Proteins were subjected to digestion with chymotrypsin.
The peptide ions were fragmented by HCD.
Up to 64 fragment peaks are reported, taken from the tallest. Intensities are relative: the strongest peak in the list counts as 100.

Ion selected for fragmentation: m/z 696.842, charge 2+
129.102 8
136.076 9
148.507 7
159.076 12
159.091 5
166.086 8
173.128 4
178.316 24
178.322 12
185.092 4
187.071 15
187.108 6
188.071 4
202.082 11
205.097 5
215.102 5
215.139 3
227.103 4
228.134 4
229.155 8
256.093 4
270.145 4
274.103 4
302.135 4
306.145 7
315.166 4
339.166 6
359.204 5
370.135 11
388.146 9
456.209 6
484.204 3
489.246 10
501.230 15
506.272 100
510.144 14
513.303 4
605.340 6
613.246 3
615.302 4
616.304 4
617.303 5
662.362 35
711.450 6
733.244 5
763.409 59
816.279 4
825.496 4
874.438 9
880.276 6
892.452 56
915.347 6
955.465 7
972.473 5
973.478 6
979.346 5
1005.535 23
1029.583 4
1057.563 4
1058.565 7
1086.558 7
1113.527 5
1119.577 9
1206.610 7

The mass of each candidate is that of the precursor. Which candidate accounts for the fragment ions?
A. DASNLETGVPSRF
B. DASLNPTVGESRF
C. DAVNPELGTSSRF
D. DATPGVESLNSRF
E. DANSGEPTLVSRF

The answer is A. Matched b and y ions per candidate: 13 for A, 7 for B, 3 for C, 3 for D and 5 for E.

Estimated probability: 0.99
Interpreted peaks:
mz,ion
159.076,a2
166.086,y1
185.092,int PS
187.071,b2
202.082,int SN
228.134,int NL
256.093,b3-18
274.103,b3
315.166,int SNL
370.135,b4-18
388.146,b4
484.204,b5-17
489.246,y4-17
501.230,b5
506.272,y4
605.340,y5
613.246,b6-17
662.362,y6
763.409,y7
874.438,y8-18
892.452,y8
1005.535,y9
1119.577,y10
1206.610,y11